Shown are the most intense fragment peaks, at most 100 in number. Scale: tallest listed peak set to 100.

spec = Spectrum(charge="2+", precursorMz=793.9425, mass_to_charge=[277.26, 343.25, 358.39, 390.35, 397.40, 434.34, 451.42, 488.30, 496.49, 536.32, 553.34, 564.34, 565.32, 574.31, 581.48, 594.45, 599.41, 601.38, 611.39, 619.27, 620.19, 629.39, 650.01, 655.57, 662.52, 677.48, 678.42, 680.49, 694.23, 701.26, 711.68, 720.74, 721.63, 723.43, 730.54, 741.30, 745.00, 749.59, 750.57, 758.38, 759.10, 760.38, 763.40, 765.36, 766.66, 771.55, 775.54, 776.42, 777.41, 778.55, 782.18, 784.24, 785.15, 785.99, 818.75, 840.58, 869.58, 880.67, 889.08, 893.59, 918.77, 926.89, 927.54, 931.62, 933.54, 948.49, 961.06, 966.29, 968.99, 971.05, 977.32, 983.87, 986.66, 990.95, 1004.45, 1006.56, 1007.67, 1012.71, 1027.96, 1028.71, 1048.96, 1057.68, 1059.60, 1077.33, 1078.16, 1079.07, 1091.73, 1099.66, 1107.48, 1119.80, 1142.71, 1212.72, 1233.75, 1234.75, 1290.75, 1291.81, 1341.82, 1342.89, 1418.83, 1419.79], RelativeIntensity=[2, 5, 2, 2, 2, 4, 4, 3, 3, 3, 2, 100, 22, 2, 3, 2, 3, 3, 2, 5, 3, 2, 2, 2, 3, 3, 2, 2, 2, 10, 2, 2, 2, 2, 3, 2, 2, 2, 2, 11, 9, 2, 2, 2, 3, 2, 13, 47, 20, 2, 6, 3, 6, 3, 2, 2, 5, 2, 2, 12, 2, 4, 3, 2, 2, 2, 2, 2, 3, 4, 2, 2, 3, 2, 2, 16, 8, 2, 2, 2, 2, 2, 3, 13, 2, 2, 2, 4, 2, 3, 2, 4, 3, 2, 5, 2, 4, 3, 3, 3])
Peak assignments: y4 at 488.30 | a6 at 553.34 | b6-NH3 at 564.34 | b6-NH3 M+1 at 565.32 | b6 at 581.48 | y5 at 601.38 | b7-NH3 at 677.48 | y6 at 730.54 | y13^2+ at 758.38 | y7 at 893.59 | b9 at 986.66 | y8 at 1006.56 | y8 M+1 at 1007.67 | b10 at 1099.66 | y9 at 1119.80 | b11 at 1212.72 | y10 at 1233.75 | y10 M+1 at 1234.75 | y11 at 1290.75 | y11 M+1 at 1291.81 | b12 at 1341.82 | b12 M+1 at 1342.89 | y12 at 1418.83 | y12 M+1 at 1419.79
Possible peptides:
1) APQGNILYEILEVK, 99%
Modified residues: none
Chemical formula: C73H119N17O22
Monoisotopic mass: 1585.8716 Da
Precursor mass error: -0.7 ppm
Cleavages seen: 12 of 13
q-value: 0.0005
Measured neutral mass: 1585.870 Da

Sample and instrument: Species in the dataset: Bathymodiolus thermophilus and Bathymodiolus azoricus. Sample conditions: material: gill tissue. Enzymatic digestion was performed using trypsin. MS2 resolution: low (0.5 m/z tolerance).